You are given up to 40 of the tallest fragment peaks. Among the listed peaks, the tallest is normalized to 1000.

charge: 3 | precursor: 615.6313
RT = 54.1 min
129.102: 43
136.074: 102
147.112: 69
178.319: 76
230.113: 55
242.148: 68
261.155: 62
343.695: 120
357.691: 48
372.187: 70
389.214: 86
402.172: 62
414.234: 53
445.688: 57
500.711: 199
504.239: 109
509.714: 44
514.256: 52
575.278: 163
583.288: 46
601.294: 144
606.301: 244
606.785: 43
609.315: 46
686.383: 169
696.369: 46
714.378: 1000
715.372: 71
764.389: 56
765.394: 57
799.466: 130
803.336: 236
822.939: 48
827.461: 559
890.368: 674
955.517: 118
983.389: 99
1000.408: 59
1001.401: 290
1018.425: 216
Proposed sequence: ERVESLIQSC[+125.0477]ADQGGK [0.99]
Chemical formula: C75H125N23O29S | Theoretical neutral mass: 1843.8734 Da | Share of listed intensity explained: 83% | Neutral mass: 1843.872 Da
Marked peaks: b(6) at 714.378 | y(8) at 890.368 | b(7) at 827.461 | y(9)-17 at 1001.401 | y(7) at 803.336 | y(9) at 1018.425 | y(9)-18^2+ at 500.711 | a(6) at 686.383 | y(6) at 575.278 | b(5) at 601.294 | a(7) at 799.466 | b(8) at 955.517 | y(5) at 504.239 | y(4) at 389.214 | y(4)-17 at 372.187 | y(1) at 147.112 | int IQ at 242.148 | y(7)^2+ at 402.172 | y(3) at 261.155 | y(9)-18 at 1000.408 | y(8)^2+ at 445.688 | b(7)^2+ at 414.234 | b(4) at 514.256 | b(6)^2+ at 357.691 | b(6)-18 at 696.369 | b(5)-18 at 583.288 | y(9)^2+ at 509.714 | y(1)-18 at 129.102

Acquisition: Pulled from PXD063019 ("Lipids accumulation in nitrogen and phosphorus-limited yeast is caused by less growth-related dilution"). The study's record names Yarrowia lipolytica and Rhodotorula toruloides. The sample: strain: IFO0880; material: cells; method: label-free data-dependent acquisition, Orbitrap Fusion Lumos. Proteolysis was carried out with trypsin. MS2 fragmentation method: HCD.